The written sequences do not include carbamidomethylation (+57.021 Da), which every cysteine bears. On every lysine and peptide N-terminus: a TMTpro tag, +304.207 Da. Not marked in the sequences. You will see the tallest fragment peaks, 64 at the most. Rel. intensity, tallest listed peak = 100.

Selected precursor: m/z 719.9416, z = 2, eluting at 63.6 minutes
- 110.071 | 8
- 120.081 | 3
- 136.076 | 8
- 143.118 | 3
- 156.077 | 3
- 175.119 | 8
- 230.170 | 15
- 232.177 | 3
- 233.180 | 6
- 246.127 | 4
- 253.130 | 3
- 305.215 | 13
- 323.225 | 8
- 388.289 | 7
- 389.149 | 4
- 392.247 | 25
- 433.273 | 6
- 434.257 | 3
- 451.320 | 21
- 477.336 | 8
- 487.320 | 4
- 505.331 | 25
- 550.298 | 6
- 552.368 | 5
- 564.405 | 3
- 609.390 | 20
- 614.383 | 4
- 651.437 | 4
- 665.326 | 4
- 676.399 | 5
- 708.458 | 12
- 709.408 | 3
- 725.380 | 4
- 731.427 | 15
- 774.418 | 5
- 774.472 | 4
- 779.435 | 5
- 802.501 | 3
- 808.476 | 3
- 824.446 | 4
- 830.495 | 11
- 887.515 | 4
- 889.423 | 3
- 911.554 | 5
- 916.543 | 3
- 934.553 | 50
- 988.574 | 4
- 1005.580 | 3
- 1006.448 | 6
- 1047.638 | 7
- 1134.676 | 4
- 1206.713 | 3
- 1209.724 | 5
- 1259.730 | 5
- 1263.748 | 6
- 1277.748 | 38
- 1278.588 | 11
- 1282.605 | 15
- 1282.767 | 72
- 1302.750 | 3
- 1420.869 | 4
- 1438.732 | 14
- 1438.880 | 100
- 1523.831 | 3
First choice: SLPEVGTK
Est. probability: 99%
PTMs: only the fixed ones
Chemical formula: C52[13C]14H113N11[15N]4O19
Monoisotopic mass: 1437.8688 Da
Precursor mass error: -0.1 ppm
Bonds covered: 6 of 7
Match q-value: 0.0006
Measured neutral mass: 1437.869 Da
Specificity: one end was not made by the enzyme
Residues whose order the peaks leave open: P3-E4
Fragment annotation:
- tag ion, 305.215
- b1, 392.247
- y1, 451.320
- a2, 477.336
- b2-H2O, 487.320
- b2, 505.331
- y2, 552.368
- y3, 609.390
- y4, 708.458
- b4, 731.427
- a5, 802.501
- b5, 830.495
- b6, 887.515
- y6-H2O, 916.543
- y6, 934.553
- y7, 1047.638
- prec, 1438.880

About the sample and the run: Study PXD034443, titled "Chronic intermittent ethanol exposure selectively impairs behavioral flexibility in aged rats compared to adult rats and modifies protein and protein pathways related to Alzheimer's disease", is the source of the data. The sample under study is from Rattus norvegicus. Recorded for this sample: material: hippocampus; time: young adult (8 weeks old at start); tmt mix: ethanol gavage and water gavage rats; fraction: 5. Digestion protease: trypsin. Mass spectrometer: Q Exactive HF.